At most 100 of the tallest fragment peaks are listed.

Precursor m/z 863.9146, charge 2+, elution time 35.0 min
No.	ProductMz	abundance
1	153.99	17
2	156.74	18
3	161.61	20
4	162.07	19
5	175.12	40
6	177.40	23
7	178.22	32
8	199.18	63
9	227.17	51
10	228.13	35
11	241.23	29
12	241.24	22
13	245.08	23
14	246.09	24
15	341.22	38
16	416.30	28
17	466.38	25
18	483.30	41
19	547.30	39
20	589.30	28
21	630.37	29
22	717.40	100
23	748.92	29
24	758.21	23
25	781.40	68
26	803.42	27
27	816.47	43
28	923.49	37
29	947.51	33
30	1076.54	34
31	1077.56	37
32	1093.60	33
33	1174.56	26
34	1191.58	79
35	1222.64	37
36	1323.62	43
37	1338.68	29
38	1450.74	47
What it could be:
  ILNMDEMVSFPM[+15.9949]RK	90%
PTMs: oxidation on M12; Formula: C74H123N19O22S3; Source protein: NADH-quinone oxidoreductase subunit C (nuoC, A5FKI8)
Ions assigned: y4 at 547.30, y6 at 781.40, b2 at 227.17, b3 at 341.22, y4-CH4SO at 483.30, y5-CH4SO at 630.37, y6-CH4SO at 717.40, y7-CH4SO at 816.47, y8-CH4SO at 947.51, y10-CH4SO at 1191.58, a2 at 199.18

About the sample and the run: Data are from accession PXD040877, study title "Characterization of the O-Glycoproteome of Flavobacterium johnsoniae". Sample from Flavobacterium johnsoniae UW101. Recorded for this sample: strain: UW101; material: soluble fraction; extract: SDS-PAGE gel bands, trypsin digest. Protein digestion was performed with trypsin. Which instrument? Orbitrap Fusion Lumos.